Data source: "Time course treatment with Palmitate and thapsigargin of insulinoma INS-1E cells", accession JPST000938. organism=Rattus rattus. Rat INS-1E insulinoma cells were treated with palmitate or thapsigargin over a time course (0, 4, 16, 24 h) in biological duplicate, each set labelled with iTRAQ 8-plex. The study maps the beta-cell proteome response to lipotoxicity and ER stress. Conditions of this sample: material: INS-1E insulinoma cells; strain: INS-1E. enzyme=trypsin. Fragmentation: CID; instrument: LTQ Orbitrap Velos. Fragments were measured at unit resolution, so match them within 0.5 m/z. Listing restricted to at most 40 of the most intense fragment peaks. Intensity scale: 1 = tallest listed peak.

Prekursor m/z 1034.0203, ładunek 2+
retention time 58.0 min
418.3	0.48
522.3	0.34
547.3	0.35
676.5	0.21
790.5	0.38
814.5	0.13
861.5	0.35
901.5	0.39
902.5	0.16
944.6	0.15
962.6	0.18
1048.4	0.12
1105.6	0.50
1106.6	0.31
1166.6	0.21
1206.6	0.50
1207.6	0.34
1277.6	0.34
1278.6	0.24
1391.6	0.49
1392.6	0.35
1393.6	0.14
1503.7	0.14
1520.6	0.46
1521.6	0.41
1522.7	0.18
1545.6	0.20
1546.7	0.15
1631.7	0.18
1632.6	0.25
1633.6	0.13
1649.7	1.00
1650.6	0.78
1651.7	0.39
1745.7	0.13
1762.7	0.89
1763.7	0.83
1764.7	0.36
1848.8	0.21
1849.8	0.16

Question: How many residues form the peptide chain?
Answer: Residues: 15.

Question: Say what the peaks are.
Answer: y4 522.3 | y6 814.5 | y7 901.5 | y8 1048.4 | y9 1105.6 | y10 1206.6 | y11 1277.6 | y12 1391.6 | y13 1520.6 | y14 1649.7 | b1 418.3 | b2 547.3 | b3 676.5 | b4 790.5 | b5 861.5 | b6 962.6 | b8 1166.6 | b11 1545.6 | b13 1745.7 | y13-NH3 1503.7 | y14-H2O 1631.7 | b6-H2O 944.6 | b12 or y14-NH3 1632.6 | y7 M+1 902.5 | y9 M+1 1106.6 | y10 M+1 1207.6 | y11 M+1 1278.6 | y12 M+1 1392.6 | y13 M+1 1521.6 | b11 M+1 1546.7 | y14 M+1 1650.6

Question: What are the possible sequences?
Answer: [iTRAQ8plex]-IEENATGFSYESLFR, 99%

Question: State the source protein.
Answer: MIT domain-containing protein 1 (Mitd1, Q5I0J5, Rattus norvegicus), residues 94 to 108.